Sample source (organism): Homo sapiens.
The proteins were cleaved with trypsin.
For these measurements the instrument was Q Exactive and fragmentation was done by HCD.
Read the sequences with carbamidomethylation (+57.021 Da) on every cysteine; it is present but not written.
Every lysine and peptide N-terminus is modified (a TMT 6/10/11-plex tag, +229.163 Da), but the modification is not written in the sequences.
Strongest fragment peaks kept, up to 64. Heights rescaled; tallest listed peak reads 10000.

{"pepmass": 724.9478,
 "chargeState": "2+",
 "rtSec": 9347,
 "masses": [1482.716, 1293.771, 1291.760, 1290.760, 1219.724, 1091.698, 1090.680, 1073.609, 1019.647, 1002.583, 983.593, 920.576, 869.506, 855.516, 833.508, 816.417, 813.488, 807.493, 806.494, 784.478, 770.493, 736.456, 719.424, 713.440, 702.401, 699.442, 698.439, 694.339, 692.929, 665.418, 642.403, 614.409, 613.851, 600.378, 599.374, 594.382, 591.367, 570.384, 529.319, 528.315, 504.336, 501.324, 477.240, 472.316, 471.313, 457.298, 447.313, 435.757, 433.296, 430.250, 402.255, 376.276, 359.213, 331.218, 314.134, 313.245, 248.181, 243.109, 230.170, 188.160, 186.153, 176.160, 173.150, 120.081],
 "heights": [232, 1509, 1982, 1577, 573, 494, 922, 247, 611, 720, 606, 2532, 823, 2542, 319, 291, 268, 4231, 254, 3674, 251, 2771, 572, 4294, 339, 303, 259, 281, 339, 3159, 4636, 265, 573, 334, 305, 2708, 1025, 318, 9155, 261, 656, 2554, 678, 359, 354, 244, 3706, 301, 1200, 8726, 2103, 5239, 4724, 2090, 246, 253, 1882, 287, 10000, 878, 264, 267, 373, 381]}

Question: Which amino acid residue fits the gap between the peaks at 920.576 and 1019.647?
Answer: The observed gap, 99.071, agrees with the residue mass of valine (V), 99.068.

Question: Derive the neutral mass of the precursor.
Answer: The m/z less the proton mass (1.00728), all multiplied by 2, is 1447.881 Da.

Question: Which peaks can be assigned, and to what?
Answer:
m/z 230.17: intact tag
m/z 529.32: b3
m/z 430.25: b2
m/z 376.28: y1
m/z 359.21: b1
m/z 642.40: b4
m/z 713.44: b5
m/z 807.49: y6
m/z 447.31: y2
m/z 784.48: b6
m/z 665.42: y4
m/z 736.46: y5
m/z 594.38: y3
m/z 501.32: a3
m/z 855.52: b7
m/z 920.58: y7
m/z 402.26: a2
m/z 331.22: a1
m/z 1090.68: y9
m/z 1002.58: b8
m/z 1019.65: y8
m/z 719.42: y5-NH3
m/z 120.08: immonium F
m/z 614.41: a4

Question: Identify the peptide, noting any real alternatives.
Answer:
1. EAVIAAAFAK (near certain)

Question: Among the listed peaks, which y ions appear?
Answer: y1, y2, y3, y4, y5, y6, y7, y8 and y9.

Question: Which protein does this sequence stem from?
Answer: Calcyphosin (CAPS, Q13938), residues 181 to 190.

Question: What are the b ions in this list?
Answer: b1, b2, b3, b4, b5, b6, b7 and b8.

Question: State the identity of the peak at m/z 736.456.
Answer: You are looking at y5 at m/z 736.456, which corresponds to the last 5 residues (AAFAK), charge 1+.